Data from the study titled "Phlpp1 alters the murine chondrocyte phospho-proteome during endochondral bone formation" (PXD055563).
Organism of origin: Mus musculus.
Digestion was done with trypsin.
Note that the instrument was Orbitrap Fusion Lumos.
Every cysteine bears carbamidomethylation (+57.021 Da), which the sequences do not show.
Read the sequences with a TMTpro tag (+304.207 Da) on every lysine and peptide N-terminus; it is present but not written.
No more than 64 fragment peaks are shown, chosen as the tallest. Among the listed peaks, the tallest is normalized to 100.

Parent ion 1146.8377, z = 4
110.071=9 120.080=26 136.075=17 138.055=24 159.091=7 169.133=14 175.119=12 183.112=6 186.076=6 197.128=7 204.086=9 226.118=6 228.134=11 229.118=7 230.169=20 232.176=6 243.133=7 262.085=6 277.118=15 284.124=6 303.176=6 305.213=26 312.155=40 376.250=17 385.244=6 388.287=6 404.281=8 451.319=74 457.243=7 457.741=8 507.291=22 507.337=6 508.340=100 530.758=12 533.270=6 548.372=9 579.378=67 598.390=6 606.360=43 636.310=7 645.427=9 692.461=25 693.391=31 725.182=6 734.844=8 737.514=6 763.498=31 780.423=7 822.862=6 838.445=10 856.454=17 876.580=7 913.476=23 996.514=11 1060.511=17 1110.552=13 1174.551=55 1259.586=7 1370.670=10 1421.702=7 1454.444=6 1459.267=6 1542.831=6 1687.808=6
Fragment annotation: 451.319 [y1], 508.340 [y2], 579.378 [y3], 692.461 [y4], 763.498 [y5], 876.580 [y6], 376.250 [b1], 507.291 [b2], 606.360 [b3], 693.391 [b4], 856.454 [b5], 913.476 [b6], 1060.511 [b7], 1174.551 [b8], 1370.670 [b10], 838.445 [b5-H2O], 996.514 [b7-CH4SO], 1110.552 [b8-CH4SO], 1421.702 [b11-CH4SO], 169.133 [int. PV-CO], 197.128 [int. PV], 228.134 [int. QV], 229.118 [int. DL], 262.085 [int. M[Oxidation]N], 277.118 [int. FE], 312.155 [int. PVD], 385.244 [int. SLLA], 457.243 [int. TQVQ], 120.080 [F immonium], 136.075 [Y immonium], 305.213 [whole tag]
Best match: AMVSYGM[Oxidation]NPVDLFEANDLFESGNMTQVQVSLLALAGK
Assignment confidence: highly likely
Next best: n/a
PTMs: oxidation on M7
Calculated mass: 4583.3247 Da
Explained intensity: 74%
Bond coverage: 15 of 36
From protein: Calponin-2 (Cnn2, Q08093)
Location: 94-130
Protein's organism: Mus musculus
Neutral mass: 4583.322 Da
Residues the ladder does not order: P9-V10, D11-L31